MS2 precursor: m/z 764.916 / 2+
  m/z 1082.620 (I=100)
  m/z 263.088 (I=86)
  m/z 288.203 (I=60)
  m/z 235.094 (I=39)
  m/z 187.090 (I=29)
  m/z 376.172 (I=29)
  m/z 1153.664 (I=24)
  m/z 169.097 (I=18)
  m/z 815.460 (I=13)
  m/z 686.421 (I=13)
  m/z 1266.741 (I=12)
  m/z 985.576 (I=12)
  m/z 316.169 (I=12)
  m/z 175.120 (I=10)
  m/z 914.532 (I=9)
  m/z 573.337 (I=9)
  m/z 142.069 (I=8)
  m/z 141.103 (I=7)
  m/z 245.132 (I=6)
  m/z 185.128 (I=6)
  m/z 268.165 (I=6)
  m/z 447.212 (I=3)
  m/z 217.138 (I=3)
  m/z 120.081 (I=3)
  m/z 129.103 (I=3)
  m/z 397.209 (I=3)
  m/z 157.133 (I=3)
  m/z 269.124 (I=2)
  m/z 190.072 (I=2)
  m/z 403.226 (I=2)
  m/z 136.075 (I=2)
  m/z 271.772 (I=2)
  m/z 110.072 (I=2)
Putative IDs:
- MMIAPAVELGLDLR (fairly confident, 90%)
- MMIAPAVELGIDIR (doubtful, 5%)
Leucine and isoleucine cannot be told apart here.
Bond coverage: 11 of 13
Peaks accounted for, assuming the first:
  m/z 1082.620 (I=100) y10
  m/z 263.088 (I=86) b2
  m/z 288.203 (I=60) y2
  m/z 235.094 (I=39) a2
  m/z 187.090 (I=29) n/a
  m/z 376.172 (I=29) b3
  m/z 1153.664 (I=24) y11
  m/z 169.097 (I=18) int(AP)
  m/z 815.460 (I=13) y7
  m/z 686.421 (I=13) y6
  m/z 1266.741 (I=12) y12
  m/z 985.576 (I=12) y9
  m/z 316.169 (I=12) int(MIA)
  m/z 175.120 (I=10) y1
  m/z 914.532 (I=9) y8
  m/z 573.337 (I=9) y5
  m/z 142.069 (I=8) n/a
  m/z 141.103 (I=7) int(AP-CO)
  m/z 245.132 (I=6) int(MI)
  m/z 185.128 (I=6) int(IA)
  m/z 268.165 (I=6) int(PAV)
  m/z 447.212 (I=3) b4
  m/z 217.138 (I=3) int(MI-CO)
  m/z 120.081 (I=3) n/a
  m/z 129.103 (I=3) n/a
  m/z 397.209 (I=3) int(PAVE)
  m/z 157.133 (I=3) int(IA-CO)
  m/z 269.124 (I=2) n/a
  m/z 190.072 (I=2) n/a
  m/z 403.226 (I=2) y3
  m/z 136.075 (I=2) n/a
  m/z 271.772 (I=2) n/a
  m/z 110.072 (I=2) n/a

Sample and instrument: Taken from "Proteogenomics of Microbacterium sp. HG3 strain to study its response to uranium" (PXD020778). Sample: Microbacterium sp. Sample details: strain: HG3. Digestion enzyme: trypsin. Instrument used: Q Exactive HF.